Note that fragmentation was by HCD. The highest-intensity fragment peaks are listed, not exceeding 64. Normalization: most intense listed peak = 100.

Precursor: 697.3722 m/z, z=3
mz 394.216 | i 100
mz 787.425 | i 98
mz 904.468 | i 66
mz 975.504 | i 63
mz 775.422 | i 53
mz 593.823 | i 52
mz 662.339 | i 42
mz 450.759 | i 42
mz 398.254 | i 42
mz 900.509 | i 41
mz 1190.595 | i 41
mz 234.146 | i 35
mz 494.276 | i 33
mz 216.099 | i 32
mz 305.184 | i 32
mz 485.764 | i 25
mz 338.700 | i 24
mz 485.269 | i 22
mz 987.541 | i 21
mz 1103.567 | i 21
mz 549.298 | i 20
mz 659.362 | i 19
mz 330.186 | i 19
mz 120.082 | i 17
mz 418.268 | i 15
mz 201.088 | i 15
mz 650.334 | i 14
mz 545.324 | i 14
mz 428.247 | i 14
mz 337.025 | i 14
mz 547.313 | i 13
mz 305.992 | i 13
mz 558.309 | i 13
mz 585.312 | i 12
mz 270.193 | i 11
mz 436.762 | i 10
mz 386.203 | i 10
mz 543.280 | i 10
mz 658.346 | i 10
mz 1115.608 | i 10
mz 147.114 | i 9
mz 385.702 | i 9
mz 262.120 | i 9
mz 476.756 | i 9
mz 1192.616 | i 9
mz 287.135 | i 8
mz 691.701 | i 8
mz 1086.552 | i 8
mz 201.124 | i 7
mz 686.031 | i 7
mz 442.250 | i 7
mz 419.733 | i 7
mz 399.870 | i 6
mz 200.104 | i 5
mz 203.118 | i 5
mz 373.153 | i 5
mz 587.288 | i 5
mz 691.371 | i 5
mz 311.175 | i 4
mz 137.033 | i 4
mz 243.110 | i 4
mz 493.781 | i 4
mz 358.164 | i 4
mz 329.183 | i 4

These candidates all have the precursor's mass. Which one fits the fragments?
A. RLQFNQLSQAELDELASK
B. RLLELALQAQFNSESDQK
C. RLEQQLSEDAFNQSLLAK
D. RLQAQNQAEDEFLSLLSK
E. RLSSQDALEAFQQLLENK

Answer: A

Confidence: very strong, 99%
Identified fragments:
F immonium: 120.082
y1: 147.114
int(QA): 200.104
int(AE): 201.088
y4-NH3++: 201.124
int(SQ): 216.099
y2: 234.146
int(NQ): 243.110
int(FN): 262.120
b2: 270.193
int(SQA): 287.135
y3: 305.184
int(QLS-H2O): 311.175
int(QLS): 329.183
b5++: 330.186
int(ELD): 358.164
b6-NH3++: 385.702
b6++: 394.216
b3: 398.254
y4: 418.268
b7-NH3++: 442.250
b7++: 450.759
b8-H2O++: 485.269
b8-NH3++: 485.764
b8++: 494.276
y10-H2O++: 543.280
b4: 545.324
y5: 547.313
b9-H2O++: 549.298
b9++: 558.309
b10-NH3++: 585.312
y11-NH3++: 587.288
b10++: 593.823
b11++: 658.346
b5: 659.362
y6: 662.339
precursor-H2O+++: 691.371
precursor-NH3+++: 691.701
y7: 775.422
b6: 787.425
b7: 900.509
y8: 904.468
y9: 975.504
b8: 987.541
y10: 1103.567
b9: 1115.608
y11: 1190.595